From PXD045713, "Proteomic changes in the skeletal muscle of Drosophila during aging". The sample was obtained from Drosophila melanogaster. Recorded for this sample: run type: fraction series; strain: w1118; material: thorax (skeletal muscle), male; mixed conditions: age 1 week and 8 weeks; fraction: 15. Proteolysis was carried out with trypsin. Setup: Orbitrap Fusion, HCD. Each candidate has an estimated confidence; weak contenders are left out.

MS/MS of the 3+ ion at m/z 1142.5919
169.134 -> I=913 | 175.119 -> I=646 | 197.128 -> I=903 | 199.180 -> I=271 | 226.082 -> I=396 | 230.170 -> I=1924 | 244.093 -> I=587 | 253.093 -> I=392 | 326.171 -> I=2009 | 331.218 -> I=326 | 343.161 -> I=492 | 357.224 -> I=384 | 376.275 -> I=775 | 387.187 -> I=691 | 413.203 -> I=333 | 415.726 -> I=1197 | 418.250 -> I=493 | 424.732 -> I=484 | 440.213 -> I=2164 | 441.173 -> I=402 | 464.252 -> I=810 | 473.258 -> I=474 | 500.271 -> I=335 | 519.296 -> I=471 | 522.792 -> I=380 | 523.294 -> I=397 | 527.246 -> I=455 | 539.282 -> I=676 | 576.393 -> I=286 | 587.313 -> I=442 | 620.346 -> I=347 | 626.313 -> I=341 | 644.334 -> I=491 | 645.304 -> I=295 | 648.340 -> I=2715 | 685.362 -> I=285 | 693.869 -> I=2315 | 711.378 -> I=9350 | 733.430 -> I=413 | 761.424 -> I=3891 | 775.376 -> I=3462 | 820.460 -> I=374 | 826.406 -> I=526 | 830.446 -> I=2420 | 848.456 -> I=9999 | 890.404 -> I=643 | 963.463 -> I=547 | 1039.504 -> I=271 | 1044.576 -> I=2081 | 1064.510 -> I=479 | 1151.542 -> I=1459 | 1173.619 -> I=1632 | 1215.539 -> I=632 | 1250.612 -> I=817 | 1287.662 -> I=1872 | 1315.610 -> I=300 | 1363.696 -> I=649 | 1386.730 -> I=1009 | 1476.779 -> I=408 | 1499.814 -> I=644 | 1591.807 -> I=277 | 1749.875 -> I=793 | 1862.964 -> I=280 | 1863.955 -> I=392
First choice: [TMT6plex]-TSTELSPVENVIIGTDILVSTHDPQEM[Oxidation]VR
Certainty: 0.98
PTMs: a TMT 6/10/11-plex tag on the N-terminus and oxidation on M27 | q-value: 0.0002
Peak annotations: 848.456 = b6+, 711.378 = y6-CH4SO+, 761.424 = b5+, 775.376 = y6+, 648.340 = b4+, 830.446 = b6-H2O+, 440.213 = internal-PVEN, 1044.576 = b8+, 326.171 = internal-PVE, 230.170 = tag ion, 1287.662 = b10+, 1173.619 = b9+, 1151.542 = y10-CH4SO+, 1386.730 = b11+, 169.134 = internal-PV-CO, 197.128 = internal-PV, 1250.612 = y11-CH4SO+, 1749.875 = y16-CH4SO+, 387.187 = internal-IGTD, 539.282 = internal-PVENV, 1363.696 = y12-CH4SO+, 175.119 = y1+, 1499.814 = b12+, 890.404 = y7+, 1215.539 = y10+, 244.093 = internal-EN, 963.463 = y8-CH4SO+, 826.406 = y7-CH4SO+, 418.250 = b2+, 343.161 = internal-VEN, 1064.510 = y9-CH4SO+, 519.296 = b3+, 733.430 = a5+, 1476.779 = y13-CH4SO+, 441.173 = internal-STHD, 226.082 = internal-EN-H2O, 253.093 = internal-HD, 1863.955 = y17-CH4SO+ M+1, 357.224 = y3-CH4SO+, 820.460 = a6+, 620.346 = a4+, 413.203 = internal-SPVE, 331.218 = b1+, 1862.964 = y17-CH4SO+, 1591.807 = y14-CH4SO+